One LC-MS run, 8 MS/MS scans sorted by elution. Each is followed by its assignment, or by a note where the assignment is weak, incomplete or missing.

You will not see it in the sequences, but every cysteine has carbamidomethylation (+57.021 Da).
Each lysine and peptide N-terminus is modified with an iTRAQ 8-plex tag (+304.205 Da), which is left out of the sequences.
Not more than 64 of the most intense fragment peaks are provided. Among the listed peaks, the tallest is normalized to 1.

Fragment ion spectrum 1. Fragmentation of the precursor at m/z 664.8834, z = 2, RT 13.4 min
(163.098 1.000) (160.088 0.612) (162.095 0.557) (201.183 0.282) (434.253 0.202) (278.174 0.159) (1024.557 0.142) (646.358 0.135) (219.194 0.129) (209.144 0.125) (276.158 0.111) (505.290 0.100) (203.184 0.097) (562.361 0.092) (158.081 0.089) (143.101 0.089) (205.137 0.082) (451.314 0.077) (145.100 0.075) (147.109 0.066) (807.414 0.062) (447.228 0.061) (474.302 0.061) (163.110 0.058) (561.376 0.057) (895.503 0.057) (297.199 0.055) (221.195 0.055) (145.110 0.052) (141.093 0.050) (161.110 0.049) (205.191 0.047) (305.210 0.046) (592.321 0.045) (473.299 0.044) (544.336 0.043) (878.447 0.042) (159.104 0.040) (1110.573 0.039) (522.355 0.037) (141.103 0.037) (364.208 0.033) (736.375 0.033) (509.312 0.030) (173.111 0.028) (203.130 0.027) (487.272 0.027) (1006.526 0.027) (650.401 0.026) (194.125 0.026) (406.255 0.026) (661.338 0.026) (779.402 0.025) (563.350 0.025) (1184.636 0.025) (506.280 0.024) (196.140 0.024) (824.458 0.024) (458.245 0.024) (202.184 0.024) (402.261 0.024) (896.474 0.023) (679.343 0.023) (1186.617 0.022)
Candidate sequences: {"EASSGAAK": "high, 90%"}
Share of listed intensity explained: 14%
Taxon: Homo sapiens
Measured neutral mass: 1327.752 Da
Fragment ions:
(163.098 1.000)[none] (160.088 0.612)[none] (162.095 0.557)[none] (201.183 0.282)[none] (434.253 0.202)[b_1] (278.174 0.159)[none] (1024.557 0.142)[none] (646.358 0.135)[none] (219.194 0.129)[none] (209.144 0.125)[none] (276.158 0.111)[none] (505.290 0.100)[b_2] (203.184 0.097)[none] (562.361 0.092)[none] (158.081 0.089)[none] (143.101 0.089)[none] (205.137 0.082)[none] (451.314 0.077)[y_1] (145.100 0.075)[none] (147.109 0.066)[none] (807.414 0.062)[b_6] (447.228 0.061)[none] (474.302 0.061)[none] (163.110 0.058)[none] (561.376 0.057)[none] (895.503 0.057)[y_7] (297.199 0.055)[none] (221.195 0.055)[none] (145.110 0.052)[none] (141.093 0.050)[none] (161.110 0.049)[none] (205.191 0.047)[none] (305.210 0.046)[whole tag] (592.321 0.045)[b_3] (473.299 0.044)[none] (544.336 0.043)[none] (878.447 0.042)[b_7] (159.104 0.040)[none] (1110.573 0.039)[none] (522.355 0.037)[y_2] (141.103 0.037)[none] (364.208 0.033)[none] (736.375 0.033)[b_5] (509.312 0.030)[none] (173.111 0.028)[none] (203.130 0.027)[none] (487.272 0.027)[b_2-H2O] (1006.526 0.027)[none] (650.401 0.026)[y_4] (194.125 0.026)[none] (406.255 0.026)[a_1] (661.338 0.026)[b_4-H2O] (779.402 0.025)[none] (563.350 0.025)[none] (1184.636 0.025)[none] (506.280 0.024)[none] (196.140 0.024)[none] (824.458 0.024)[none] (458.245 0.024)[none] (202.184 0.024)[none] (402.261 0.024)[none] (896.474 0.023)[none] (679.343 0.023)[b_4] (1186.617 0.022)[none]

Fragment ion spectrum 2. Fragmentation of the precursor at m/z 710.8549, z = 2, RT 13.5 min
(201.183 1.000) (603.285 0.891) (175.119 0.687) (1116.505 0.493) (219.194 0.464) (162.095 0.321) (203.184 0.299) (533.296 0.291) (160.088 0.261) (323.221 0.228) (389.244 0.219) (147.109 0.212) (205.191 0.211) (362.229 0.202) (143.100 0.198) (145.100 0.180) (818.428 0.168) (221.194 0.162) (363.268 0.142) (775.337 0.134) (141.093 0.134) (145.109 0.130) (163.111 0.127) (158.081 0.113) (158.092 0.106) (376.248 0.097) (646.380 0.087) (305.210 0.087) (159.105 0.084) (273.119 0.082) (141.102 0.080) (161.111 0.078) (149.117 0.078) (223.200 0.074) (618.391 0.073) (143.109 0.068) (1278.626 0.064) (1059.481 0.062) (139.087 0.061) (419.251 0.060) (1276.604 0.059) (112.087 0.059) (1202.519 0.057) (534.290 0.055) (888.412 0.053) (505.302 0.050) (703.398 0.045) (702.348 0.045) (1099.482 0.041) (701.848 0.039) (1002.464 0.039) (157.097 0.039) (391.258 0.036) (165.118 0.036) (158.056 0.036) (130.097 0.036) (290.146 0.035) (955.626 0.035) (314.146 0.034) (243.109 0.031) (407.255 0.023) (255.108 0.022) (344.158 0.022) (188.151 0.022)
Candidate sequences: {"GGNIGDGGGAADR": "very high, 99%"}
Share of listed intensity explained: 35%
Taxon: Homo sapiens
Measured neutral mass: 1419.695 Da
Fragment ions:
(201.183 1.000)[none] (603.285 0.891)[y_7] (175.119 0.687)[y_1] (1116.505 0.493)[none] (219.194 0.464)[none] (162.095 0.321)[none] (203.184 0.299)[none] (533.296 0.291)[b_3] (160.088 0.261)[none] (323.221 0.228)[none] (389.244 0.219)[none] (147.109 0.212)[none] (205.191 0.211)[none] (362.229 0.202)[b_1] (143.100 0.198)[none] (145.100 0.180)[none] (818.428 0.168)[b_6] (221.194 0.162)[none] (363.268 0.142)[none] (775.337 0.134)[y_9] (141.093 0.134)[none] (145.109 0.130)[none] (163.111 0.127)[none] (158.081 0.113)[none] (158.092 0.106)[y_1-NH3] (376.248 0.097)[none] (646.380 0.087)[b_4] (305.210 0.087)[whole tag] (159.105 0.084)[none] (273.119 0.082)[y_2-NH3] (141.102 0.080)[none] (161.111 0.078)[none] (149.117 0.078)[none] (223.200 0.074)[none] (618.391 0.073)[none] (143.109 0.068)[none] (1278.626 0.064)[none] (1059.481 0.062)[y_12] (139.087 0.061)[none] (419.251 0.060)[b_2] (1276.604 0.059)[none] (112.087 0.059)[imm. R-NH3] (1202.519 0.057)[none] (534.290 0.055)[none] (888.412 0.053)[y_10] (505.302 0.050)[a_3] (703.398 0.045)[b_5] (702.348 0.045)[precursor-NH3++] (1099.482 0.041)[none] (701.848 0.039)[precursor-H2O++] (1002.464 0.039)[y_11] (157.097 0.039)[none] (391.258 0.036)[a_2] (165.118 0.036)[none] (158.056 0.036)[none] (130.097 0.036)[none] (290.146 0.035)[y_2] (955.626 0.035)[none] (314.146 0.034)[none] (243.109 0.031)[int GGGA] (407.255 0.023)[none] (255.108 0.022)[none] (344.158 0.022)[y_3-NH3] (188.151 0.022)[none]

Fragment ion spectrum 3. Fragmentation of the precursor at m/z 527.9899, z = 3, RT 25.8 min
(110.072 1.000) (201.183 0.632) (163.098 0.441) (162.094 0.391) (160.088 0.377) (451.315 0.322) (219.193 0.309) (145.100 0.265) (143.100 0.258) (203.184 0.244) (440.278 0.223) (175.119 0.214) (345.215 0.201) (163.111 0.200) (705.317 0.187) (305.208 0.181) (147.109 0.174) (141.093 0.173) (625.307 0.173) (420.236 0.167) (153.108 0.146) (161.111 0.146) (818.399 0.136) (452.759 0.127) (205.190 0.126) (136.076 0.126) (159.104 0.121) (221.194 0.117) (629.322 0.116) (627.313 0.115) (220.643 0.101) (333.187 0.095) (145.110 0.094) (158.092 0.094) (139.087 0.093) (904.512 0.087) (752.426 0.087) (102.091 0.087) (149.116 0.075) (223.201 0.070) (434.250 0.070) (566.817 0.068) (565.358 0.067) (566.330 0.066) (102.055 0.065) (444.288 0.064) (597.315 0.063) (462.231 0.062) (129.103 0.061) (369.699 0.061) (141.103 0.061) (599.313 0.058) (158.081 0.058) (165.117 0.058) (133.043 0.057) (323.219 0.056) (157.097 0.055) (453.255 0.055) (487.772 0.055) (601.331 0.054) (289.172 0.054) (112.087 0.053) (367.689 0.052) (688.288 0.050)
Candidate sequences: {"RIDTNLNK": "high, 90%"}
Share of listed intensity explained: 9%
Taxon: Homo sapiens
Measured neutral mass: 1580.948 Da
Fragment ions:
(110.072 1.000)[none] (201.183 0.632)[none] (163.098 0.441)[none] (162.094 0.391)[none] (160.088 0.377)[none] (451.315 0.322)[y_1] (219.193 0.309)[none] (145.100 0.265)[none] (143.100 0.258)[none] (203.184 0.244)[none] (440.278 0.223)[none] (175.119 0.214)[none] (345.215 0.201)[b_3++] (163.111 0.200)[none] (705.317 0.187)[none] (305.208 0.181)[none] (147.109 0.174)[none] (141.093 0.173)[none] (625.307 0.173)[none] (420.236 0.167)[none] (153.108 0.146)[none] (161.111 0.146)[none] (818.399 0.136)[none] (452.759 0.127)[b_5++] (205.190 0.126)[none] (136.076 0.126)[none] (159.104 0.121)[none] (221.194 0.117)[none] (629.322 0.116)[none] (627.313 0.115)[none] (220.643 0.101)[none] (333.187 0.095)[none] (145.110 0.094)[none] (158.092 0.094)[none] (139.087 0.093)[none] (904.512 0.087)[b_5] (752.426 0.087)[none] (102.091 0.087)[none] (149.116 0.075)[none] (223.201 0.070)[none] (434.250 0.070)[none] (566.817 0.068)[none] (565.358 0.067)[y_2] (566.330 0.066)[none] (102.055 0.065)[none] (444.288 0.064)[none] (597.315 0.063)[none] (462.231 0.062)[none] (129.103 0.061)[none] (369.699 0.061)[none] (141.103 0.061)[none] (599.313 0.058)[none] (158.081 0.058)[none] (165.117 0.058)[none] (133.043 0.057)[none] (323.219 0.056)[none] (157.097 0.055)[none] (453.255 0.055)[none] (487.772 0.055)[none] (601.331 0.054)[none] (289.172 0.054)[none] (112.087 0.053)[imm. R-NH3] (367.689 0.052)[none] (688.288 0.050)[none]

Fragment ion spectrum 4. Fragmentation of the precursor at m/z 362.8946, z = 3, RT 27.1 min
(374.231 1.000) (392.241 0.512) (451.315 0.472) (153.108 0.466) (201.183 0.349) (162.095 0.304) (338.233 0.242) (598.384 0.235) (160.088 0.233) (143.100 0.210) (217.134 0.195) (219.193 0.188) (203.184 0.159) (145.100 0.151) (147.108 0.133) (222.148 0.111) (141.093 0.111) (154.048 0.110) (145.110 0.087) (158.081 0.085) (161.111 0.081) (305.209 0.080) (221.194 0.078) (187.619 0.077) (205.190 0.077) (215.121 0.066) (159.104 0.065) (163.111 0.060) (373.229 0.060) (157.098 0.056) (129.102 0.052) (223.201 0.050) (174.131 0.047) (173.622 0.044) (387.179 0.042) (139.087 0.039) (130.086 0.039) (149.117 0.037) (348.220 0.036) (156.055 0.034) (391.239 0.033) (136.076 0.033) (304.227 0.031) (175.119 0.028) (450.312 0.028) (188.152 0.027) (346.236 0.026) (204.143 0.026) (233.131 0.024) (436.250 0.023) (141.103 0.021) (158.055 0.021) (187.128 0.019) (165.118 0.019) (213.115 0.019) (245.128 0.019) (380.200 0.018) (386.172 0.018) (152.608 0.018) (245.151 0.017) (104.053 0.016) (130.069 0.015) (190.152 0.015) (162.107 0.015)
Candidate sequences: {"SPAVRPR": "moderate, 80%"}
Measured neutral mass: 1085.662 Da
Fragment ions:
(374.231 1.000)[none] (392.241 0.512)[b_1] (451.315 0.472)[none] (153.108 0.466)[none] (201.183 0.349)[none] (162.095 0.304)[none] (338.233 0.242)[none] (598.384 0.235)[y_5] (160.088 0.233)[none] (143.100 0.210)[none] (217.134 0.195)[none] (219.193 0.188)[none] (203.184 0.159)[none] (145.100 0.151)[none] (147.108 0.133)[none] (222.148 0.111)[none] (141.093 0.111)[none] (154.048 0.110)[none] (145.110 0.087)[none] (158.081 0.085)[none] (161.111 0.081)[none] (305.209 0.080)[none] (221.194 0.078)[none] (187.619 0.077)[none] (205.190 0.077)[none] (215.121 0.066)[none] (159.104 0.065)[none] (163.111 0.060)[none] (373.229 0.060)[none] (157.098 0.056)[none] (129.102 0.052)[none] (223.201 0.050)[none] (174.131 0.047)[none] (173.622 0.044)[none] (387.179 0.042)[none] (139.087 0.039)[none] (130.086 0.039)[none] (149.117 0.037)[none] (348.220 0.036)[y_6++] (156.055 0.034)[none] (391.239 0.033)[none] (136.076 0.033)[none] (304.227 0.031)[none] (175.119 0.028)[y_1] (450.312 0.028)[none] (188.152 0.027)[none] (346.236 0.026)[none] (204.143 0.026)[none] (233.131 0.024)[none] (436.250 0.023)[none] (141.103 0.021)[none] (158.055 0.021)[none] (187.128 0.019)[none] (165.118 0.019)[none] (213.115 0.019)[none] (245.128 0.019)[none] (380.200 0.018)[none] (386.172 0.018)[none] (152.608 0.018)[none] (245.151 0.017)[none] (104.053 0.016)[none] (130.069 0.015)[none] (190.152 0.015)[none] (162.107 0.015)[none]

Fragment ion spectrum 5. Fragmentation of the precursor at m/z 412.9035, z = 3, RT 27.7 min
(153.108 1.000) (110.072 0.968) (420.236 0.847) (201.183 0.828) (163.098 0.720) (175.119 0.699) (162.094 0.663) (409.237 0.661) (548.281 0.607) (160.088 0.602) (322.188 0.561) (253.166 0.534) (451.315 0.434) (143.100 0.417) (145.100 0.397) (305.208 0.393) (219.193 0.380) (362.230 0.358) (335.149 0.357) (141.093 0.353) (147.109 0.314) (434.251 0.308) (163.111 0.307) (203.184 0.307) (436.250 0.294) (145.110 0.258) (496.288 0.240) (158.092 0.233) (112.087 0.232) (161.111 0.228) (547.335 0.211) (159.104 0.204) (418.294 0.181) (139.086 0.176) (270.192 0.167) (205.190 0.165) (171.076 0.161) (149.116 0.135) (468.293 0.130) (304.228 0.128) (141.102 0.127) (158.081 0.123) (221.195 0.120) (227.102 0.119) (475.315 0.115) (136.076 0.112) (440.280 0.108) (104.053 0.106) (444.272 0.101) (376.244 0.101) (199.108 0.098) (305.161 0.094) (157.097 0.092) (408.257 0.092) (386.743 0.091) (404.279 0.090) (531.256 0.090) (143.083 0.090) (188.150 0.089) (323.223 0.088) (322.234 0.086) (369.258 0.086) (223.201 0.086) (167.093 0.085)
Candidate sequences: {"DIRPEFR": "very high, 98%"}
Share of listed intensity explained: 23%
Taxon: Homo sapiens
Measured neutral mass: 1235.689 Da
Fragment ions:
(153.108 1.000)[none] (110.072 0.968)[none] (420.236 0.847)[b_1] (201.183 0.828)[none] (163.098 0.720)[none] (175.119 0.699)[y_1] (162.094 0.663)[none] (409.237 0.661)[y_6++] (548.281 0.607)[y_4] (160.088 0.602)[none] (322.188 0.561)[y_2] (253.166 0.534)[none] (451.315 0.434)[none] (143.100 0.417)[none] (145.100 0.397)[none] (305.208 0.393)[none] (219.193 0.380)[none] (362.230 0.358)[none] (335.149 0.357)[none] (141.093 0.353)[none] (147.109 0.314)[none] (434.251 0.308)[none] (163.111 0.307)[none] (203.184 0.307)[none] (436.250 0.294)[none] (145.110 0.258)[none] (496.288 0.240)[int IRPE] (158.092 0.233)[y_1-NH3] (112.087 0.232)[imm. R-NH3] (161.111 0.228)[none] (547.335 0.211)[none] (159.104 0.204)[none] (418.294 0.181)[none] (139.086 0.176)[none] (270.192 0.167)[none] (205.190 0.165)[none] (171.076 0.161)[none] (149.116 0.135)[none] (468.293 0.130)[none] (304.228 0.128)[none] (141.102 0.127)[none] (158.081 0.123)[none] (221.195 0.120)[none] (227.102 0.119)[none] (475.315 0.115)[none] (136.076 0.112)[none] (440.280 0.108)[none] (104.053 0.106)[none] (444.272 0.101)[none] (376.244 0.101)[none] (199.108 0.098)[none] (305.161 0.094)[y_2-NH3] (157.097 0.092)[none] (408.257 0.092)[none] (386.743 0.091)[none] (404.279 0.090)[none] (531.256 0.090)[y_4-NH3] (143.083 0.090)[none] (188.150 0.089)[none] (323.223 0.088)[none] (322.234 0.086)[none] (369.258 0.086)[none] (223.201 0.086)[none] (167.093 0.085)[none]

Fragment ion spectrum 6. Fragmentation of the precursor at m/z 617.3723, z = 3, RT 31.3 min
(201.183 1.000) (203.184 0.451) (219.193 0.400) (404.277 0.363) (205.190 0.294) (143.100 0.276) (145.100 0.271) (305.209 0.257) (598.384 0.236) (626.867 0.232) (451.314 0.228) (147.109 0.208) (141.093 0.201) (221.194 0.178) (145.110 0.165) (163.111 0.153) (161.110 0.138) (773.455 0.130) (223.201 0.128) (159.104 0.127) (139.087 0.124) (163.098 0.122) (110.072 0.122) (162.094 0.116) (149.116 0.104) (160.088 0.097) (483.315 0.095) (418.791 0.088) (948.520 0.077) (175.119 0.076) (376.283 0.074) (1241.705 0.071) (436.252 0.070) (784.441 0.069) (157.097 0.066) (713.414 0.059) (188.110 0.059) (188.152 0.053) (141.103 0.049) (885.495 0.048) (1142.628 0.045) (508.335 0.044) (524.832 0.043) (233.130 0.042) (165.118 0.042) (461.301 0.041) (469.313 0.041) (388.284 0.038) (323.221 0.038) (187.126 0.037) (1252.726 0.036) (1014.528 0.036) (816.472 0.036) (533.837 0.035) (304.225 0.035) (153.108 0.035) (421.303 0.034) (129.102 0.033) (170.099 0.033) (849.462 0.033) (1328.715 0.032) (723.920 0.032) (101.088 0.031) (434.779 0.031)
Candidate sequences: {"VKETADFK": "very high, 99%"}
Share of listed intensity explained: 24%
Taxon: Homo sapiens
Measured neutral mass: 1849.095 Da
Fragment ions:
(201.183 1.000)[none] (203.184 0.451)[none] (219.193 0.400)[none] (404.277 0.363)[b_1] (205.190 0.294)[none] (143.100 0.276)[none] (145.100 0.271)[none] (305.209 0.257)[whole tag] (598.384 0.236)[y_2] (626.867 0.232)[b_6++] (451.314 0.228)[y_1] (147.109 0.208)[none] (141.093 0.201)[none] (221.194 0.178)[none] (145.110 0.165)[none] (163.111 0.153)[none] (161.110 0.138)[none] (773.455 0.130)[none] (223.201 0.128)[none] (159.104 0.127)[none] (139.087 0.124)[none] (163.098 0.122)[none] (110.072 0.122)[none] (162.094 0.116)[none] (149.116 0.104)[none] (160.088 0.097)[none] (483.315 0.095)[b_3++] (418.791 0.088)[b_2++] (948.520 0.077)[none] (175.119 0.076)[none] (376.283 0.074)[a_1] (1241.705 0.071)[none] (436.252 0.070)[none] (784.441 0.069)[y_4] (157.097 0.066)[none] (713.414 0.059)[y_3] (188.110 0.059)[none] (188.152 0.053)[none] (141.103 0.049)[none] (885.495 0.048)[y_5] (1142.628 0.045)[none] (508.335 0.044)[none] (524.832 0.043)[b_4-H2O++] (233.130 0.042)[none] (165.118 0.042)[none] (461.301 0.041)[none] (469.313 0.041)[none] (388.284 0.038)[none] (323.221 0.038)[none] (187.126 0.037)[none] (1252.726 0.036)[b_6] (1014.528 0.036)[y_6] (816.472 0.036)[none] (533.837 0.035)[b_4++] (304.225 0.035)[none] (153.108 0.035)[none] (421.303 0.034)[none] (129.102 0.033)[none] (170.099 0.033)[none] (849.462 0.033)[none] (1328.715 0.032)[none] (723.920 0.032)[y_7++] (101.088 0.031)[none] (434.779 0.031)[none]

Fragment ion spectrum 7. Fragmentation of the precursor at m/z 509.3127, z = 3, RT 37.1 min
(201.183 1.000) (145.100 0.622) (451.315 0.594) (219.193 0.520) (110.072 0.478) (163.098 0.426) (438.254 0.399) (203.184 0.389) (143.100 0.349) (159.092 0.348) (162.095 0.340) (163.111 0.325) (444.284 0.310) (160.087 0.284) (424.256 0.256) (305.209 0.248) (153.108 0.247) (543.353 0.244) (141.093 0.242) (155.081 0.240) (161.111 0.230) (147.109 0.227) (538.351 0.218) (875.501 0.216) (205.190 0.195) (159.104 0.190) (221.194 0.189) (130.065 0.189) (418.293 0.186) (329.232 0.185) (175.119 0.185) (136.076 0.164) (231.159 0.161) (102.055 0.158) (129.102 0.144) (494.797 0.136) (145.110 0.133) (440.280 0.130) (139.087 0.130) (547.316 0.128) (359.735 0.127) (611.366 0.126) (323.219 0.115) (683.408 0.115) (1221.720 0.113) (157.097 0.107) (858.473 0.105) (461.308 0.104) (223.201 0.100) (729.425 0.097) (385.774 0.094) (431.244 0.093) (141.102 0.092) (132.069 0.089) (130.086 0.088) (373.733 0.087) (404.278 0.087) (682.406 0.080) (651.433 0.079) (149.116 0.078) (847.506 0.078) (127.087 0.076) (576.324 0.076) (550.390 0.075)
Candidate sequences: {"RVWELSK": "very high, 99%"}
Share of listed intensity explained: 24%
Measured neutral mass: 1524.916 Da
Fragment ions:
(201.183 1.000)[none] (145.100 0.622)[none] (451.315 0.594)[y_1] (219.193 0.520)[none] (110.072 0.478)[none] (163.098 0.426)[none] (438.254 0.399)[b_4++] (203.184 0.389)[none] (143.100 0.349)[none] (159.092 0.348)[imm. W] (162.095 0.340)[none] (163.111 0.325)[none] (444.284 0.310)[none] (160.087 0.284)[none] (424.256 0.256)[none] (305.209 0.248)[whole tag] (153.108 0.247)[none] (543.353 0.244)[b_2-NH3] (141.093 0.242)[none] (155.081 0.240)[none] (161.111 0.230)[none] (147.109 0.227)[none] (538.351 0.218)[y_2] (875.501 0.216)[b_4] (205.190 0.195)[none] (159.104 0.190)[none] (221.194 0.189)[none] (130.065 0.189)[none] (418.293 0.186)[none] (329.232 0.185)[none] (175.119 0.185)[none] (136.076 0.164)[none] (231.159 0.161)[b_1++] (102.055 0.158)[imm. E] (129.102 0.144)[none] (494.797 0.136)[b_5++] (145.110 0.133)[none] (440.280 0.130)[none] (139.087 0.130)[none] (547.316 0.128)[none] (359.735 0.127)[none] (611.366 0.126)[none] (323.219 0.115)[none] (683.408 0.115)[none] (1221.720 0.113)[none] (157.097 0.107)[none] (858.473 0.105)[b_4-NH3] (461.308 0.104)[b_1] (223.201 0.100)[none] (729.425 0.097)[b_3-NH3] (385.774 0.094)[none] (431.244 0.093)[none] (141.102 0.092)[none] (132.069 0.089)[none] (130.086 0.088)[none] (373.733 0.087)[b_3++] (404.278 0.087)[none] (682.406 0.080)[none] (651.433 0.079)[y_3] (149.116 0.078)[none] (847.506 0.078)[a_4] (127.087 0.076)[none] (576.324 0.076)[none] (550.390 0.075)[none]

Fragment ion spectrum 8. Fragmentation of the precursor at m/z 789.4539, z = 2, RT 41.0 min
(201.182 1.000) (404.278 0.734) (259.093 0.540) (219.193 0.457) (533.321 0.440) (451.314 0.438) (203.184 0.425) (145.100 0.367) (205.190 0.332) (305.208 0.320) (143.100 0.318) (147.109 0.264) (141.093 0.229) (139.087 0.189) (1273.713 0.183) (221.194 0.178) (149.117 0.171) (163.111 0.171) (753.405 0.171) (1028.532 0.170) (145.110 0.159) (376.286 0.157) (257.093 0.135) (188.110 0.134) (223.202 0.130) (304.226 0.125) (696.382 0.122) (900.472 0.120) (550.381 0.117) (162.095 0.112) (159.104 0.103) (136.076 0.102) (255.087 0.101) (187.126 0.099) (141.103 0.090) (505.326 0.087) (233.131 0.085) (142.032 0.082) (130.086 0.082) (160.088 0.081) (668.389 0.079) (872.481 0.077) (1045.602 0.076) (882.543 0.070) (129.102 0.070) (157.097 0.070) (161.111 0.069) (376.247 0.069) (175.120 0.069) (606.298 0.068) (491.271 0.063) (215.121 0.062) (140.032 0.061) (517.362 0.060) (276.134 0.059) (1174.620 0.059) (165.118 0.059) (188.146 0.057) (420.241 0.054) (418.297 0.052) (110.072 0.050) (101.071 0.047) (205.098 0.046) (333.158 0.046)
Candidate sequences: {"VEYGFQVK": "very high, 99%"}
Share of listed intensity explained: 31%
Measured neutral mass: 1576.893 Da
Fragment ions:
(201.182 1.000)[none] (404.278 0.734)[b_1] (259.093 0.540)[none] (219.193 0.457)[none] (533.321 0.440)[b_2] (451.314 0.438)[y_1] (203.184 0.425)[none] (145.100 0.367)[none] (205.190 0.332)[none] (305.208 0.320)[whole tag] (143.100 0.318)[none] (147.109 0.264)[none] (141.093 0.229)[none] (139.087 0.189)[none] (1273.713 0.183)[none] (221.194 0.178)[none] (149.117 0.171)[none] (163.111 0.171)[none] (753.405 0.171)[b_4] (1028.532 0.170)[b_6] (145.110 0.159)[none] (376.286 0.157)[a_1] (257.093 0.135)[none] (188.110 0.134)[none] (223.202 0.130)[none] (304.226 0.125)[none] (696.382 0.122)[b_3] (900.472 0.120)[b_5] (550.381 0.117)[y_2] (162.095 0.112)[none] (159.104 0.103)[none] (136.076 0.102)[imm. Y] (255.087 0.101)[none] (187.126 0.099)[none] (141.103 0.090)[none] (505.326 0.087)[a_2] (233.131 0.085)[none] (142.032 0.082)[none] (130.086 0.082)[none] (160.088 0.081)[none] (668.389 0.079)[a_3] (872.481 0.077)[a_5] (1045.602 0.076)[y_6] (882.543 0.070)[y_5] (129.102 0.070)[none] (157.097 0.070)[none] (161.111 0.069)[none] (376.247 0.069)[none] (175.120 0.069)[none] (606.298 0.068)[none] (491.271 0.063)[none] (215.121 0.062)[none] (140.032 0.061)[none] (517.362 0.060)[none] (276.134 0.059)[none] (1174.620 0.059)[y_7] (165.118 0.059)[none] (188.146 0.057)[none] (420.241 0.054)[none] (418.297 0.052)[none] (110.072 0.050)[none] (101.071 0.047)[imm. Q] (205.098 0.046)[none] (333.158 0.046)[none]

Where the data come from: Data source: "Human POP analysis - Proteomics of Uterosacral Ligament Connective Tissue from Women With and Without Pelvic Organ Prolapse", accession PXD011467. Organism of origin: Homo sapiens. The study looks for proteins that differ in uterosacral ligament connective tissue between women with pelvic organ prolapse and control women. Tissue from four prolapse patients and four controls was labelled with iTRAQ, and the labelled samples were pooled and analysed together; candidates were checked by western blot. The sample: material: uterosacral ligament connective tissue. Enzymatic digestion was performed using trypsin. Instrument = Q Exactive.